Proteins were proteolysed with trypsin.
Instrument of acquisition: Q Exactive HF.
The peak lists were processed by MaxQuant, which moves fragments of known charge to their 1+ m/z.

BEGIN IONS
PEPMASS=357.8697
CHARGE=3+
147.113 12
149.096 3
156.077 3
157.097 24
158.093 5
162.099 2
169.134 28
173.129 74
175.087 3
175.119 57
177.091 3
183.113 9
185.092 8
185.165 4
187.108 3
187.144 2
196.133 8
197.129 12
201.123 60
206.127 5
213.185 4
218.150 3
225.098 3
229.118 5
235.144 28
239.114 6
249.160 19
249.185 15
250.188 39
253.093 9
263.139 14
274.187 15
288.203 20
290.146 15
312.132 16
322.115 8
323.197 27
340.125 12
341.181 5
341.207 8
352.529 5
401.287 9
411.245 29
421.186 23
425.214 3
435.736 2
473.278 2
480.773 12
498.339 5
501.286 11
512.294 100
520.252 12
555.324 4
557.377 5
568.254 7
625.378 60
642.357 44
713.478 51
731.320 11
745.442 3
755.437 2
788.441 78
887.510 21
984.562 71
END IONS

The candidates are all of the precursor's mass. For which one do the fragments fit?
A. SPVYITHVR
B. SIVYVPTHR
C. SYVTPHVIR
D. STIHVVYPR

A, namely SPVYITHVR. Matched b and y ions by option: 10 for A, 3 for B, 4 for C and 2 for D.

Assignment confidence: confident
Ion assignments: y1 175.119 | y2 274.187 | y3 411.245 | y3(2+) 206.127 | y4 512.294 | y5 625.378 | y6 788.441 | y7 887.510 | y8 984.562 | b2 185.092 | y1-NH3 158.093 | a2 157.097 | int. PV-CO 169.134 | int. PV 197.129 | int. VY-CO 235.144 | int. TH 239.114 | int. VY 263.139 | int. PVYI 473.278